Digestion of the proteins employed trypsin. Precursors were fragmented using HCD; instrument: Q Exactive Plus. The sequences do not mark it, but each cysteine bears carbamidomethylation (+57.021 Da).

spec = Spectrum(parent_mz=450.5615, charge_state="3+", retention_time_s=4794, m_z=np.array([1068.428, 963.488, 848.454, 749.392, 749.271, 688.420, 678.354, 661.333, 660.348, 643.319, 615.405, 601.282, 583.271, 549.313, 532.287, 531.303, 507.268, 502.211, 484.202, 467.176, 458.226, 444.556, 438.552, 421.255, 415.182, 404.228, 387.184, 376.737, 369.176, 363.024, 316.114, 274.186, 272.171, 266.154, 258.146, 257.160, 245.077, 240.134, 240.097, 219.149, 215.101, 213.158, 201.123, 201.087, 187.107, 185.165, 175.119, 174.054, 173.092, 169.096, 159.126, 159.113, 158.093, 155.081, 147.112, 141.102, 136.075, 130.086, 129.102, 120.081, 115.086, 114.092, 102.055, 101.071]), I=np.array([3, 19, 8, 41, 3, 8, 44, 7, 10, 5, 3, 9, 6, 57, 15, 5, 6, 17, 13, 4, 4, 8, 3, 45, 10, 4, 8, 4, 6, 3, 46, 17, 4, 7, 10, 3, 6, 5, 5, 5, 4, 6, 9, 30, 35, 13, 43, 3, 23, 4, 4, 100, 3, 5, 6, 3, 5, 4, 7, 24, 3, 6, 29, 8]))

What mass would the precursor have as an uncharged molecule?
It is 1348.663 Da, since (m/z − 1.00728) × 3 gives that value.

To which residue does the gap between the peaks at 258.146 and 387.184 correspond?
The observed gap, 129.038, agrees with the residue mass of glutamate (E), 129.043.

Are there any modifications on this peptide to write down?
The answer is no.

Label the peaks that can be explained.
175.12,y1 +R
274.19,y2 +V
421.26,y3 +F
549.31,y4 +Q
678.35,y5 +E
749.39,y6 +A
848.45,y7 +V
963.49,y8 +D
187.11,b2 +SV
258.15,b3 +A
387.18,b4 +E
502.21,b5 +D
601.28,b6 +V
158.09,y1-NH3
257.16,y2-NH3
404.23,y3-NH3
531.30,y4-H2O
532.29,y4-NH3
660.35,y5-H2O
661.33,y5-NH3
169.10,b2-H2O
240.13,b3-H2O
369.18,b4-H2O
484.20,b5-H2O
583.27,b6-H2O
159.11,a2
444.56,precursor-H2O+++
173.09,int. AE-CO
201.09,int. AE
215.10,int. DV
245.08,int. ED
316.11,int. AED
415.18,int. VAED
101.07,imm. Q
102.06,imm. E
120.08,imm. F

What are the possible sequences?
SVAEDVAEQFVR
Probability correct: 99%
Lower-ranked matches: -